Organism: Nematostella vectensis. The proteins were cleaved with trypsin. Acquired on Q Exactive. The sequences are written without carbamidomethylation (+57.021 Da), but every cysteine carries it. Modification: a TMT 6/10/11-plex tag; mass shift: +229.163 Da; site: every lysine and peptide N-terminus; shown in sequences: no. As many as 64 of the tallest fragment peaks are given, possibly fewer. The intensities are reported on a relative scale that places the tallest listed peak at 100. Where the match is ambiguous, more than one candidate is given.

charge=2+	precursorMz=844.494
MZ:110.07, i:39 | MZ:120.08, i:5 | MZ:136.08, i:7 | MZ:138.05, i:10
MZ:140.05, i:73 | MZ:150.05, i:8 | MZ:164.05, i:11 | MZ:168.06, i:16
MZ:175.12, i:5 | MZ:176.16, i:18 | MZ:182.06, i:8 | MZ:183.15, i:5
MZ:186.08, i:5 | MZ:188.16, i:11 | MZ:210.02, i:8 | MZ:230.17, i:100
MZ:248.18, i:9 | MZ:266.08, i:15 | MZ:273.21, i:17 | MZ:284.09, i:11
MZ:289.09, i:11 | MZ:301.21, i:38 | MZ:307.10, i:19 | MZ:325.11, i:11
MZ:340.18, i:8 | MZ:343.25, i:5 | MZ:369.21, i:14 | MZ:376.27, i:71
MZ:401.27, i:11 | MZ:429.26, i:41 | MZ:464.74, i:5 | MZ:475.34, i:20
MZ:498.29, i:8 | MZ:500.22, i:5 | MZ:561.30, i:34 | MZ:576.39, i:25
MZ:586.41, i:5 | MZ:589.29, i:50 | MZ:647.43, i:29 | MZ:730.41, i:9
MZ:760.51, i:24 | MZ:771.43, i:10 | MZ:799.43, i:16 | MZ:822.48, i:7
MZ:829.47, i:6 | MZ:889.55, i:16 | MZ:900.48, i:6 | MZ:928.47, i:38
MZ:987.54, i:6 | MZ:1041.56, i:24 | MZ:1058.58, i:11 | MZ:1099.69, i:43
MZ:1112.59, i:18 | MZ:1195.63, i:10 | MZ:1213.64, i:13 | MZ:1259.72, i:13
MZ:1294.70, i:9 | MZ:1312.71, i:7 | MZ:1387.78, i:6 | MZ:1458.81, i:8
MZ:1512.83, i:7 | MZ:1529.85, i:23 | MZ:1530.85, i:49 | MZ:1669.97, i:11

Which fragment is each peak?
mz,ion
376.27,y1 +K
475.34,y2 +V
576.39,y3 +T
647.43,y4 +A
760.51,y5 +L
889.55,y6 +E
1099.69,y8 +PI
1259.72,y9 +C
1387.78,y10 +Q
301.21,b1 +A
429.26,b2 +Q
589.29,b3 +C
799.43,b5 +PI
928.47,b6 +E
1041.56,b7 +L
1112.59,b8 +A
1213.64,b9 +T
1312.71,b10 +V
1195.63,b9-H2O
1294.70,b10-H2O
273.21,a1
401.27,a2
561.30,a3
771.43,a5
900.48,a6
289.09,QC internal
340.18,PIE internal
500.22,CPIE internal
230.17,whole tag

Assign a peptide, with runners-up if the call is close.
AQCPIELATVK 99%

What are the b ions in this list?
b1, b2, b3, b5, b6, b7, b8, b9 and b10.

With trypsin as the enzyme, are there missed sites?
No missed cleavages.